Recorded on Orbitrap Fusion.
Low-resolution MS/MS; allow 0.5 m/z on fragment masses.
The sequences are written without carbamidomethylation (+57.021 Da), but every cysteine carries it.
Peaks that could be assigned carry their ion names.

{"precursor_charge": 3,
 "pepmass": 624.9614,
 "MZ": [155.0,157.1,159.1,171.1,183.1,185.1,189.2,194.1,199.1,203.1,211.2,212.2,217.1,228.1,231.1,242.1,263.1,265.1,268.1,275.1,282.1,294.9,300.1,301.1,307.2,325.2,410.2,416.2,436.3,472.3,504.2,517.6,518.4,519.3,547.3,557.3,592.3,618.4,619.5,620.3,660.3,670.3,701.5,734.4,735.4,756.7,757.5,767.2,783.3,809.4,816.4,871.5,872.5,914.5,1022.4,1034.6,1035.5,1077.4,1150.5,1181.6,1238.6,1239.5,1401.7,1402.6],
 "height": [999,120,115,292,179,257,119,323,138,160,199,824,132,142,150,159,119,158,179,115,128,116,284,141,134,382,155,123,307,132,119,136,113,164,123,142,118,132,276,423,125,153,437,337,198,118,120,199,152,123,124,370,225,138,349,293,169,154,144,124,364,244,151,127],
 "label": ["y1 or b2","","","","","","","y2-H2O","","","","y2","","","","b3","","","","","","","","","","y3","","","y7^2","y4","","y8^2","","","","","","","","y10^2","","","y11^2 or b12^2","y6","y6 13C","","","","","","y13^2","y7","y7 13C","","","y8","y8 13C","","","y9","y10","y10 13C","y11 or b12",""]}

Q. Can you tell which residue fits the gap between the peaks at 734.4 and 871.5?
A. Between the peaks lies a gap of 137.1, matching histidine (H), for which the residue mass is 137.1.

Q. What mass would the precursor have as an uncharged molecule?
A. 1871.862 Da, where the mass equals 3 times (m/z − 1.00728).

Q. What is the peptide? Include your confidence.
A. GPSTEYGFYHDFFLGK(+8)
Assignment confidence: firm, 99%

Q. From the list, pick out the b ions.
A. b3.

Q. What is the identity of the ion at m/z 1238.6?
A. m/z 1238.6 is identified as y10, representing the last 10 residues (GFYHDFFLGK), charge 1+.

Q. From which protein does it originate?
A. Threonine--tRNA ligase, mitochondrial (TARS2, Q9BW92), residues 154 to 169.

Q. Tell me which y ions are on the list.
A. y2, y3, y4, y6, y7, y8, y9, y10 and y13.